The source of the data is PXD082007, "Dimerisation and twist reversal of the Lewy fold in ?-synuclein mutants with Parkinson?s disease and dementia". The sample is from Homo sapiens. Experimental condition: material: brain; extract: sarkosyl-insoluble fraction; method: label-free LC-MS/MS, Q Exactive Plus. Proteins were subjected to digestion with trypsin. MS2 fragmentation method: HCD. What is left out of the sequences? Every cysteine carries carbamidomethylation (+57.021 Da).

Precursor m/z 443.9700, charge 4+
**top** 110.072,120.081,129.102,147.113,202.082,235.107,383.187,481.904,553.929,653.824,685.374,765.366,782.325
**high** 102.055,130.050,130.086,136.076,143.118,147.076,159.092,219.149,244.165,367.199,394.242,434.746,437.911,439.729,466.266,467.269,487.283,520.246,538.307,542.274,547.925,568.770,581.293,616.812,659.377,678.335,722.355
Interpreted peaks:
* 147.113 = y1
* 678.335 = y5
* 765.366 = y6
* 383.187 = y6^2
* 439.729 = y7^2
* 568.770 = y9^2
* 653.824 = y11^2
* 722.355 = y12^2
* 481.904 = y12^3
* 520.246 = y13^3
* 553.929 = y14^3
* 129.102 = y1-H2O
* 130.086 = y1-NH3
* 102.055 = imm(E)
* 110.072 = imm(H)
Sequences that fit:
  LTDHGLEEISSCRQK | firm
Chemical formula: C72H121N23O27S
Bond coverage: 9 of 14
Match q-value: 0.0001
Protein: STAM-binding protein (STAMBP, O95630)
Location: 379-393
Neutral mass: 1771.851 Da